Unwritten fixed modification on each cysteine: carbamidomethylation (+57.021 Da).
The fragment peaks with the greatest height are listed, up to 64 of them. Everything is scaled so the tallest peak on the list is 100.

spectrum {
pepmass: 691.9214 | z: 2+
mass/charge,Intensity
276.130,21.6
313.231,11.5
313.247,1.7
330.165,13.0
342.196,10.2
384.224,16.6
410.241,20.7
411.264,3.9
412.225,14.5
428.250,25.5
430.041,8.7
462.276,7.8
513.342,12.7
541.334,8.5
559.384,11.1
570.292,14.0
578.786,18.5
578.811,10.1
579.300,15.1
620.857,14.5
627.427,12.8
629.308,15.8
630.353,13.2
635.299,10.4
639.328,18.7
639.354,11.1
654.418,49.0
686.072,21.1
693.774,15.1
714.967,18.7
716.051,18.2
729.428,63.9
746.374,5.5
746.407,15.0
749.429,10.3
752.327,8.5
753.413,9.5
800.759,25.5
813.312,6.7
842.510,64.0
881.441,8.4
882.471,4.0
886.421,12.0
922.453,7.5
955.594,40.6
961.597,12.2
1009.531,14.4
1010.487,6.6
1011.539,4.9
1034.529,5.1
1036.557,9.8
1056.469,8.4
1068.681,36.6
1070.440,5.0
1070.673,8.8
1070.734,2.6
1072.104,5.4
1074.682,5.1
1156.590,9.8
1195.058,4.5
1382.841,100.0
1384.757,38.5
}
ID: NK[+72.0211]LILPGLISSR
Confidence: 35%
Competing matches: something else 65%
Observed mass: 1381.828 Da
Peak labels: 729.428 y7; 842.510 y8; 955.594 y9; 1068.681 y10; 428.250 b3; 541.334 b4; 654.418 b5; 410.241 b3-H2O; 513.342 a4; 1382.841 precursor

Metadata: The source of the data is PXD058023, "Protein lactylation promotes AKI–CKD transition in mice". In terms of species, the sample is from Mus musculus. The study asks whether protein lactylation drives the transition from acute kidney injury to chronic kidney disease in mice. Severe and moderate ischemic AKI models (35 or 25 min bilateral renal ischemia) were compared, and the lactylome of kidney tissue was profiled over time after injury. Experimental condition: material: kidney. Protein digestion was performed with trypsin. These spectra were measured on timsTOF Pro. The peak lists were processed by MaxQuant, which moves fragments of known charge to their 1+ m/z.